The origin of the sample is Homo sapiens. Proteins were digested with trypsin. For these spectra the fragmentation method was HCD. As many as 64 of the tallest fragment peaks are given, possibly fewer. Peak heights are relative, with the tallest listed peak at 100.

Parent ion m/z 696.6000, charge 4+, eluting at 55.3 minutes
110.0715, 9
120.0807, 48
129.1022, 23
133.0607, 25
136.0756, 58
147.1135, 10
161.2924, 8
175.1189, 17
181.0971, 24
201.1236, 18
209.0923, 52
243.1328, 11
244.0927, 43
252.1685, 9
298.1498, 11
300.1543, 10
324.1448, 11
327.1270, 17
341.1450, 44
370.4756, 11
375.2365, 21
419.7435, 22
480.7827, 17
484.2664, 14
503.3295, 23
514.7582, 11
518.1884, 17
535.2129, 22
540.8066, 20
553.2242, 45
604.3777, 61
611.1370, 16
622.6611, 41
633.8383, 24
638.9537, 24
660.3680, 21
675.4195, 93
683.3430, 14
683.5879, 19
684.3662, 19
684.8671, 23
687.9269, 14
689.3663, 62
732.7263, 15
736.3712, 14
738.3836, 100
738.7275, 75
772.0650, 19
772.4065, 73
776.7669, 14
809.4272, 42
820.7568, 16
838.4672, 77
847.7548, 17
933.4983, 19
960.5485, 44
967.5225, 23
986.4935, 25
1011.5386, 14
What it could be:
  EPDQTFSLNRDLTGELEYATKISR: very strong, 99%
Chemical formula: C120H191N33O43
Error: -2.3 ppm
Matched intensity: 60%
Cleavages seen: 14 of 23
Precursor neutral mass: 2782.371 Da
Residues the ladder does not order: E1-Q4, S7-L8, N9-L12, G14-E15, I22-S23
What each peak is:
175.1189: y1
375.2365: y3
503.3295: y4
252.1685: y4++
604.3777: y5
675.4195: y6
838.4672: y7
419.7435: y7++
967.5225: y8
484.2664: y8++
540.8066: y9++
633.8383: y11++
684.3662: y12++
933.4983: y16++
622.6611: y16+++
689.3663: y18+++
738.3836: y19+++
772.0650: y20+++
209.0923: b2-H2O
553.2242: b5-H2O
201.1236: internal-SL
243.1328: internal-EL
244.0927: internal-DQ
300.1543: internal-GEL
341.1450: internal-PDQ
120.0807: imm F
136.0756: imm Y
684.8671: y12++ isotope